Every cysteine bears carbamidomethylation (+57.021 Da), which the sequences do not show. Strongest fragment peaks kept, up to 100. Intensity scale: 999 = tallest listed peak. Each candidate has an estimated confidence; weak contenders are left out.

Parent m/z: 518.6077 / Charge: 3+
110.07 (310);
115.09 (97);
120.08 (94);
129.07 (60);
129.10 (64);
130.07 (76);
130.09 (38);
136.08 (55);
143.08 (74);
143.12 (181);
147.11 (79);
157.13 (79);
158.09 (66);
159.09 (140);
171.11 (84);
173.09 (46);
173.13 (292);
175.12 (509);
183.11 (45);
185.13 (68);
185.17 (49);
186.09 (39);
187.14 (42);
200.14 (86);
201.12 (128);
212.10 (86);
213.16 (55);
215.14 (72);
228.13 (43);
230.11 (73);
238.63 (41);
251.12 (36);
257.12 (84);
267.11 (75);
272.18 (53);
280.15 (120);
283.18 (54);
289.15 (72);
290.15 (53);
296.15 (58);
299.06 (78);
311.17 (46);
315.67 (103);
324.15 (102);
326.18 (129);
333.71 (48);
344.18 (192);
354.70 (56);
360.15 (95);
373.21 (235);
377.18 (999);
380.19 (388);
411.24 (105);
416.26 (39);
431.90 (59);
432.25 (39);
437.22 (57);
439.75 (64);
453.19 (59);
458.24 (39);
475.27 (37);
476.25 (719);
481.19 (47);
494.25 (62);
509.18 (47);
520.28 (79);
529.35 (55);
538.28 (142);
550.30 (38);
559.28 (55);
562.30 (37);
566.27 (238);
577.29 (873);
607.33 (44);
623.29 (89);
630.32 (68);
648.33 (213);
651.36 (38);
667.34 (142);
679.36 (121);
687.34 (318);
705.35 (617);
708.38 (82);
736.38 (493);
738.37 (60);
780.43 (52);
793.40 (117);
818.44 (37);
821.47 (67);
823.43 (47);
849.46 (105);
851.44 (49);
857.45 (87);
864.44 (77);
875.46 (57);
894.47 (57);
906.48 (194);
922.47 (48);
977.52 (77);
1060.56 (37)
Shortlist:
1. IEHWIGLGATVSDR	99%
Modifications: none
Precursor error: +1.0 ppm
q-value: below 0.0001
Protein: Small ribosomal subunit protein bS16 (rpsP, Q7N7A0)
Location: 57-70
Neutral mass: 1552.801 Da
Residues whose order the peaks leave open: I1-H3
Peaks accounted for: 110.07 is immonium H, 129.07 is int GA, 143.12 is int IG-28, 158.09 is y1-17, 159.09 is immonium W, 171.11 is int IG, 173.09 is int AT, 173.13 is int TV-28, 175.12 is y1, 183.11 is int TV-18, 201.12 is int TV, 215.14 is a2, 228.13 is int GLG, 230.11 is y4-17^2+, 238.63 is y4^2+, 267.11 is int EH, 280.15 is y5-18^2+, 289.15 is y5^2+, 290.15 is y2, 296.15 is int HW-28, 315.67 is y6-18^2+, 324.15 is int HW, 344.18 is y7-18^2+, 360.15 is y3-17, 377.18 is y3, 380.19 is b3, 437.22 is int HWI, 453.19 is int EHW, 458.24 is y4-18, 476.25 is y4, 494.25 is int HWIG, 538.28 is a4, 559.28 is y5-18, 566.27 is b4, 577.29 is y5, 630.32 is y6-18, 648.33 is y6, 651.36 is a5, 679.36 is b5, 687.34 is y7-18, 705.35 is y7, 708.38 is a6, 736.38 is b6, 818.44 is y8, 821.47 is a7, 849.46 is b7, 857.45 is y9-18, 875.46 is y9, 906.48 is b8, 977.52 is b9, 1060.56 is b10-18

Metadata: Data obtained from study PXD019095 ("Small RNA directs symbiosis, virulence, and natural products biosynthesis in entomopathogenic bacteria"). Origin (species): Photorhabdus laumondii. Digested with trypsin. Analysis was carried out on Q Exactive.